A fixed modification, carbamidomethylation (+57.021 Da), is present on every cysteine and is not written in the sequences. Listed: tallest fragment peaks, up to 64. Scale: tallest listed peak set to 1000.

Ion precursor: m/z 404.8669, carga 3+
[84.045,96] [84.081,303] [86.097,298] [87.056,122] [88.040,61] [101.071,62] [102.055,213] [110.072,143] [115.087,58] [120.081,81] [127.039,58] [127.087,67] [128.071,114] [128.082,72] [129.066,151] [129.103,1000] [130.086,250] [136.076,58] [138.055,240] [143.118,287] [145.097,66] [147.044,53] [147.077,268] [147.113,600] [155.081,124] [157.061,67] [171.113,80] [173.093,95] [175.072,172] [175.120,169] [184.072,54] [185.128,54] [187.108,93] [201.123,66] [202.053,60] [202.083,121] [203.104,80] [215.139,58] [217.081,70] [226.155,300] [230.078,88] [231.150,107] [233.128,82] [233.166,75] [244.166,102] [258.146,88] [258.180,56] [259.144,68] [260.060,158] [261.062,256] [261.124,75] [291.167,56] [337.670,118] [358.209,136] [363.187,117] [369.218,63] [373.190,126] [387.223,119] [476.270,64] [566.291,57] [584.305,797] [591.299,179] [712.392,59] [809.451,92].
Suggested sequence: SSNDPKPEGGPK
P(correct): 99%
Modified residues: none; Molecular formula: C50H81N15O20; Mass error: +0.5 ppm; Cleavages seen: 6 of 11; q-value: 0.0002; Measured neutral mass: 1211.579 Da
What each peak is:
147.113	y1
244.166	y2
358.209	y4
584.305	y6
809.451	y8
175.072	b2
129.103	y1-H2O
130.086	y1-NH3
226.155	y2-H2O
566.291	y6-H2O
157.061	b2-H2O
147.077	a2
84.045	immonium E-H2O
84.081	immonium K-NH3
87.056	immonium N
88.040	immonium D
102.055	immonium E

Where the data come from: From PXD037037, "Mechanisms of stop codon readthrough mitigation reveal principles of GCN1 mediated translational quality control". Organisms in this study: Caenorhabditis elegans and Homo sapiens. Enzyme: trypsin. Data were collected with HCD fragmentation on Q Exactive HF.